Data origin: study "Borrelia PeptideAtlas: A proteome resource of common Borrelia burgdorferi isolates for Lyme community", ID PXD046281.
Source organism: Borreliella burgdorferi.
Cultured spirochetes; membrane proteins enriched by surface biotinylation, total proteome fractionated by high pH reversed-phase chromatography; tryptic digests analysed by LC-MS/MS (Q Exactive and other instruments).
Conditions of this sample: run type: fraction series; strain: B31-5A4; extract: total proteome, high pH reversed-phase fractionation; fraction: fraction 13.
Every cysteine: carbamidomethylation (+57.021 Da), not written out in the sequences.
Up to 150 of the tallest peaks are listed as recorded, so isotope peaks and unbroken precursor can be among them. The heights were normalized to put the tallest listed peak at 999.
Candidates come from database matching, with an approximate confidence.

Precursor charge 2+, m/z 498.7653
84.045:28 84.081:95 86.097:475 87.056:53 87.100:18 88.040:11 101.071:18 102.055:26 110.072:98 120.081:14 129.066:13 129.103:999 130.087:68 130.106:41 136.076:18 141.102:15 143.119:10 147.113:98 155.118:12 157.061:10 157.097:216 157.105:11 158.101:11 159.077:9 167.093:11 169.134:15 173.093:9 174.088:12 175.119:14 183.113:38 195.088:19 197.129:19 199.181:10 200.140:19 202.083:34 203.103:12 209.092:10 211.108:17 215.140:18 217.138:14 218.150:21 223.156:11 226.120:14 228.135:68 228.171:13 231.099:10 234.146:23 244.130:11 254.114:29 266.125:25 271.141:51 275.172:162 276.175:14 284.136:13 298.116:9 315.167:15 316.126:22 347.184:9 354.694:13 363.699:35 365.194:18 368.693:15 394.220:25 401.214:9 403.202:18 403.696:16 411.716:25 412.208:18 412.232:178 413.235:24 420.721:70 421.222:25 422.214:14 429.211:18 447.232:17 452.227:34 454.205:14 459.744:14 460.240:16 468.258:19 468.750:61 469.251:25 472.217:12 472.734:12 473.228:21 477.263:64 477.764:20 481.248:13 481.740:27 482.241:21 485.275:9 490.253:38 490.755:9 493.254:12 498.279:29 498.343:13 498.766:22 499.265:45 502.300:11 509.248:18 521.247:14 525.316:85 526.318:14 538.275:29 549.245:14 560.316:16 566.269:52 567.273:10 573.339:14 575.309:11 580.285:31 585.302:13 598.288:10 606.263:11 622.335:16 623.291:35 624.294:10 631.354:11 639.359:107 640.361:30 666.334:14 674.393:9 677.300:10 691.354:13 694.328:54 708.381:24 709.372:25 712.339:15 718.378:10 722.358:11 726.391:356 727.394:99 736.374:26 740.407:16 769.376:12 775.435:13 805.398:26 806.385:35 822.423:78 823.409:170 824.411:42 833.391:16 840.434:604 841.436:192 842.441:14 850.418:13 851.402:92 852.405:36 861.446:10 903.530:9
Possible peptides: {"(+42.01)-INSNLHGAK with an M+1 precursor": "high, 90%"}
Modified residues: acetylation on the N-terminus
Monoisotopic mass: 994.5196 Da
Fragment ions:
147.113 y1
218.150 y2
275.172 y3
412.232 y4
525.316 y5
639.359 y6
726.391 y7
363.699 y7^2
840.434 y8
420.721 y8^2
129.103 y1-H2O
130.087 y1-NH3
200.140 y2-H2O
394.220 y4-H2O
622.335 y6-NH3
708.381 y7-H2O
709.372 y7-NH3
354.694 y7-H2O^2
822.423 y8-H2O
823.409 y8-NH3
411.716 y8-H2O^2
412.208 y8-NH3^2
101.071 internal GA-CO
129.066 internal GA
167.093 internal HG-CO
174.088 internal NS-CO
195.088 internal HG
202.083 internal NS
228.135 internal NL
266.125 internal HGA
298.116 internal NSN-H2O
315.167 internal SNL
316.126 internal NSN
365.194 internal NLH
422.214 internal NLHG
429.211 internal NSNL
452.227 internal SNLH
84.081 imm. K-NH3
86.097 imm. L/I
87.056 imm. N
110.072 imm. H
87.100 imm. L/I isotope
130.106 y1-H2O isotope
276.175 y3 isotope
413.235 y4 isotope
421.222 y8^2 isotope
526.318 y5 isotope
640.361 y6 isotope
727.394 y7 isotope
824.411 y8-NH3 isotope
841.436 y8 isotope
842.441 y8 2nd isotope